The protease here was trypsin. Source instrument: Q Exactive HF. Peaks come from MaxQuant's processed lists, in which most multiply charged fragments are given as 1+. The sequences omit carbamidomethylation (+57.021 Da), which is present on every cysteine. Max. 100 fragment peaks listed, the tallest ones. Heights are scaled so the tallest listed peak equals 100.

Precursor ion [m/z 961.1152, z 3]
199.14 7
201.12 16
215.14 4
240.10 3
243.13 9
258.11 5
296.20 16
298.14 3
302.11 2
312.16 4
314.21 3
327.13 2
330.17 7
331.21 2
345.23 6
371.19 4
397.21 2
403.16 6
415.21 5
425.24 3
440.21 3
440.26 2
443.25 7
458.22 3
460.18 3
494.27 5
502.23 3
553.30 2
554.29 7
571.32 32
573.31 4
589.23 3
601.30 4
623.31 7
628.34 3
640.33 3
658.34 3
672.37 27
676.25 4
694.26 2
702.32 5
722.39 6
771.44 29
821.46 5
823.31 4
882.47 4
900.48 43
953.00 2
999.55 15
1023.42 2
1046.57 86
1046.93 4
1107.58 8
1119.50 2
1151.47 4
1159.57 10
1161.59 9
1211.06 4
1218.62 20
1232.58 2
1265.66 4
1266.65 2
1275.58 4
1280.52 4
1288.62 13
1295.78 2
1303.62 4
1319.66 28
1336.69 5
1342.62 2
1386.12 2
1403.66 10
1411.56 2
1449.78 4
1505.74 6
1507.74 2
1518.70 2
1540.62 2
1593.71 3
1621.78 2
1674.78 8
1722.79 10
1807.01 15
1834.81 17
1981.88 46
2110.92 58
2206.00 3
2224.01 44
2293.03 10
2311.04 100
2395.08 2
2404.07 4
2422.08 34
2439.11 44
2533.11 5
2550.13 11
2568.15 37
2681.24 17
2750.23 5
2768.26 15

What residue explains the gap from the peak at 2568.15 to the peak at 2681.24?
The two peaks differ by 113.09; this matches leucine or isoleucine (L/I), residue mass 113.08.

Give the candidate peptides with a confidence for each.
LSLEQSLEFCRDDECVEVTPEAVR
Est. probability: 99%
Also possible: nothing close

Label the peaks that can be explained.
2311.04: b19, 2110.92: b17, 1981.88: b16, 2224.01: y18, 2439.11: y20, 900.48: b8, 2568.15: y21, 2422.08: y20-NH3, 571.32: y5, 771.44: b7, 672.37: y6, 2681.24: y22, 1834.81: y15, 296.20: b3-H2O, 201.12: b2, 999.55: y9, 2768.26: y23, 1288.62: y11, 2550.13: y21-H2O, 2293.03: b19-H2O, 1403.66: y12, 1159.57: y10, 1722.79: b14, 243.13: int LE, 1674.78: y14, 330.17: int SLE, 554.29: y5-NH3, 443.25: b4, 345.23: y3, 2750.23: y23-H2O, 258.11: int EQ, 702.32: y12²⁺, 882.47: b8-H2O, 1275.58: y21-H2O²⁺, 371.19: int LEQ, 1211.06: y20-H2O²⁺, 215.14: int LE-CO, 312.16: int SLE-H2O, 1593.71: b13, 640.33: b6-H2O, 240.10: int EQ-H2O, 314.21: b3, 298.14: int PEA, 658.34: b6, 458.22: int SLEQ, 425.24: b4-H2O, 2206.00: y18-H2O, 1518.70: y13, 397.21: int PEAV, 553.30: b5-H2O

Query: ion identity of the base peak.
mz=2311.04; ion=b19; description=the first 19 residues (LSLEQSLEFCRDDECVEVT), charge 1+

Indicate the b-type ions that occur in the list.
b2, b3, b4, b6, b7, b8, b13, b14, b16, b17 and b19.